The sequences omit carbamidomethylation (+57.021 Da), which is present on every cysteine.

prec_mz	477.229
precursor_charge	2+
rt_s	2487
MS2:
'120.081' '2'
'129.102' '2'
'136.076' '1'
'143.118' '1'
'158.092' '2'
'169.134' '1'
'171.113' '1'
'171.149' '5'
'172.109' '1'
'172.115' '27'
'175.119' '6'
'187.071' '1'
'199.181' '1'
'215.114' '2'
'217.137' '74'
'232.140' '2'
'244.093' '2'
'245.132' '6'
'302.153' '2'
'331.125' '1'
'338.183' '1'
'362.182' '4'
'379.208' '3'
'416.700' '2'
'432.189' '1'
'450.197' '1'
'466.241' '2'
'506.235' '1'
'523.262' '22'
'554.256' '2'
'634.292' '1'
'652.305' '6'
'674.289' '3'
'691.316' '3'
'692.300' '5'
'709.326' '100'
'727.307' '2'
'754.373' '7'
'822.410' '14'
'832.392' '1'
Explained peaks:
120.081 immonium F
143.118 internal IG-CO
158.092 y1-NH3
171.113 internal IG
175.119 y1
187.071 internal GE
215.114 y2-NH3
217.137 a2
232.140 y2
244.093 internal GEG
245.132 b2
302.153 b3
331.125 internal GEGS
362.182 y3-NH3
379.208 y3
466.241 y4
506.235 y5-NH3
523.262 y5
634.292 y6-H2O
652.305 y6
691.316 y7-H2O
692.300 y7-NH3
709.326 y7
822.410 y8
Peptide: MIGEGSFGR
Reliability: 0.99
Next best: none in contention
Modifications: none; Elemental formula: C40H64N12O13S; Calculated mass: 952.4437 Da; Backbone bonds with an ion: 8 of 8; Neutral mass: 952.443 Da; Order taken from the database: none

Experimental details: The biological material was derived from Homo sapiens. Experimental condition: clinical group: histologically normal; time: adult; material: testis; extract: basic reversed-phase peptide fractionation; method: basic reversed-phase fractionation, LTQ Orbitrap Elite; fraction: 10. Proteins were subjected to digestion with trypsin. Fragmentation by HCD.